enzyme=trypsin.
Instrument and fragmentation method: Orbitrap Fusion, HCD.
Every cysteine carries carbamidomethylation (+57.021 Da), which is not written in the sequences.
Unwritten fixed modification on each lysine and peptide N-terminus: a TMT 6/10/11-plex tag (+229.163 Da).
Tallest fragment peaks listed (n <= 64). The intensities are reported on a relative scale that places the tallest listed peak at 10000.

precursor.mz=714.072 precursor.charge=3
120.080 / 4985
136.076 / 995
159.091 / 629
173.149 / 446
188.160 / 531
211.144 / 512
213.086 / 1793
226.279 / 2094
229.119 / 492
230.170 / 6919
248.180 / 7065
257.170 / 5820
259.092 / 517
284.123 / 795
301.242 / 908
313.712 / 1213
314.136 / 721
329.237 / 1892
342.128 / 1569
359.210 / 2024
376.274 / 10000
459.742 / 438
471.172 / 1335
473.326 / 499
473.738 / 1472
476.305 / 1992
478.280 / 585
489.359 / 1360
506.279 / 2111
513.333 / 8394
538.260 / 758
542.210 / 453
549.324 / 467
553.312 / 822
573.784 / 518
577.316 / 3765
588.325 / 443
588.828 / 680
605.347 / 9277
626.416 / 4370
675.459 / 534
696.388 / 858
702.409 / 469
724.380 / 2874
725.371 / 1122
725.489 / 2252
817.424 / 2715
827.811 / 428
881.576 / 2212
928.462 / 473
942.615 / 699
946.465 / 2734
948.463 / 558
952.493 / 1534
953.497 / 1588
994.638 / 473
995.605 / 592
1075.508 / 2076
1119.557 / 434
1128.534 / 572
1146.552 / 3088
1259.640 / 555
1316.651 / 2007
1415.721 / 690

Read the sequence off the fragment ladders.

Neutral mass 2139.194 Da (precursor m/z 714.072, 3+).

For the y series, read from the C-terminus and start from water plus a proton (19.018):
y1 376.274: +357.256 = K(+229.16)
y2 513.333: +137.059 = H
y3 626.416: +113.083 = L/I
y4 725.489: +99.073 = V
y? 881.576: +156.087 = a mass that would fit R, or G + V
MH+ minus the last y ion: 1258.63 = a gap (residues unknown)

b-ion ladder, read starting at the N-terminus, from a single proton (1.007):
b1 329.237: +328.230 = V with the terminal +229.16
b2 476.305: +147.068 = F
b3 605.347: +129.042 = E
b5 817.424: +212.077 = a mass that would fit D + P
b6 946.465: +129.041 = E
b7 1075.508: +129.043 = E
b8 1146.552: +71.044 = A
b9 1259.640: +113.088 = L/I
b10 1316.651: +57.011 = G
b11 1415.721: +99.070 = V

Sequence with mass gaps: VFE[212.077 Da]EEALGVVLHK. L is written for L/I.

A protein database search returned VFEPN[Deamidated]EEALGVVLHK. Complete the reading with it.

- PN[Deamidated]: calculated 212.080, observed 212.077
The peptide's calculated mass is 2139.198 Da.

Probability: 0.98
Fragment matches: 120.08 = imm. F; 213.09 = PN[Deamidated] internal; 230.17 = cleaved tag; 257.17 = y2 2+; 259.09 = EE internal; 301.24 = a1; 313.71 = y3 2+; 329.24 = b1; 342.13 = EPN[Deamidated] internal; 376.27 = y1; 471.17 = EPN[Deamidated]E internal; 476.31 = b2; 513.33 = y2; 542.21 = PN[Deamidated]EEA internal; 605.35 = b3; 626.42 = y3; 725.49 = y4; 817.42 = b5; 881.58 = y6; 928.46 = b6-H2O; 946.47 = b6; 1075.51 = b7; 1128.53 = b8-H2O; 1146.55 = b8; 1259.64 = b9; 1316.65 = b10; 1415.72 = b11